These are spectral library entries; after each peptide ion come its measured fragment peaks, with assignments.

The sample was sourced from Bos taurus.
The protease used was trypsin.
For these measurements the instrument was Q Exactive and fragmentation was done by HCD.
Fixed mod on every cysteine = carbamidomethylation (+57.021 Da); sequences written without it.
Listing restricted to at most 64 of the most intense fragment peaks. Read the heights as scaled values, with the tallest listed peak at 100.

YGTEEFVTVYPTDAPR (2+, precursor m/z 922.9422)
147.113(5)
204.136(4)
221.093(6) <b2>
259.092(5) <internal-EE>
270.109(4)
272.172(8) <y2>
275.172(8)
277.118(4) <internal-EF>
303.963(5)
304.005(9)
304.130(7) <b3-H2O>
322.141(5) <b3>
343.208(25) <y3>
360.146(4)
388.151(5) <internal-EEF-H2O>
388.259(5)
406.163(6) <internal-EEF>
417.166(5) <internal-GTEE>
433.171(9) <b4-H2O>
451.185(6) <b4>
456.172(4)
517.196(5)
552.232(4) <a5>
562.216(13) <b5-H2O>
564.232(5)
580.230(7) <b5>
603.204(5)
621.220(5)
656.338(55) <y6>
663.289(6)
679.289(4)
682.273(7)
691.273(5)
702.336(24)
709.281(10) <b6-H2O>
720.289(8)
727.296(9) <b6>
762.329(5)
781.340(7)
798.368(5) <a7>
803.407(6)
808.351(10) <b7-H2O>
810.339(5)
819.400(98) <y7>
826.364(7) <b7>
891.443(6)
909.399(11) <b8-H2O>
918.470(31) <y8>
941.510(7)
990.456(5)
1008.462(5) <b9-H2O>
1013.514(57)
1019.516(100) <y9>
1056.527(12)
1060.533(6)
1118.584(49) <y10>
1126.596(18)
1191.576(5)
1225.666(7)
1256.643(10)
1265.653(34) <y11>
1372.703(6)
1394.694(14) <y12>
1403.672(4)
Estimated probability: 99%